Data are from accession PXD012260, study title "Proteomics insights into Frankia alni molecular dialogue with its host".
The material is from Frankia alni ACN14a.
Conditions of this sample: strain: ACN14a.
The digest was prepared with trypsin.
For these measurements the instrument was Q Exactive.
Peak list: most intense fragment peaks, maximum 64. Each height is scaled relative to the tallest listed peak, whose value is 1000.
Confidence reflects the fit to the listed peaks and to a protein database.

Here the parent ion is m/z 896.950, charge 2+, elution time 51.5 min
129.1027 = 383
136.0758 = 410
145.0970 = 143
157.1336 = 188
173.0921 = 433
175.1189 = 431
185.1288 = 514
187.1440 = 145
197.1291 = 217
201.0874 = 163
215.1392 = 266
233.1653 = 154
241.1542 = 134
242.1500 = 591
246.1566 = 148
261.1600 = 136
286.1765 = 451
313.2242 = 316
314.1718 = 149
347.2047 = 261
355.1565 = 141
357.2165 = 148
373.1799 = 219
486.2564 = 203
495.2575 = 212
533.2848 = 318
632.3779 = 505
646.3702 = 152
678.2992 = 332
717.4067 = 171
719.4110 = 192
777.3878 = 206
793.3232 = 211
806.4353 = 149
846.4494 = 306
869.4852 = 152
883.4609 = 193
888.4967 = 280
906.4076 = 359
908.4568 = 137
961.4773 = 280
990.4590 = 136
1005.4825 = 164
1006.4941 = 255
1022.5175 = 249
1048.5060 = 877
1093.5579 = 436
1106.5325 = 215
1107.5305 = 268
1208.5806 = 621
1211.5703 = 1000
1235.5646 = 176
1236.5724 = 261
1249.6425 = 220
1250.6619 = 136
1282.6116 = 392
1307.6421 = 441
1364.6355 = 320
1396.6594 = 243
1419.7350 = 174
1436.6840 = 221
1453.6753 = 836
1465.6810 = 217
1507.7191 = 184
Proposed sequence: TAIAEVN(deam)ADTSSPFQLK, high, 99%
Modified residues: deamidation on N7
Monoisotopic mass: 1791.8891 Da
Species: Frankia alni
Observed mass: 1791.885 Da
Order not shown by the fragments: T1-A2, D9-T10, P13-K17
Annotated peaks: 632.3779 y5 | 719.4110 y6 | 806.4353 y7 | 1022.5175 y9 | 1093.5579 y10 | 1208.5806 y11 | 1307.6421 y12 | 1436.6840 y13 | 1507.7191 y14 | 173.0921 b2 | 286.1765 b3 | 357.2165 b4 | 486.2564 b5 | 129.1027 y1-H2O | 1005.4825 y9-NH3 | 145.0970 a2 | 314.1718 int(IAE)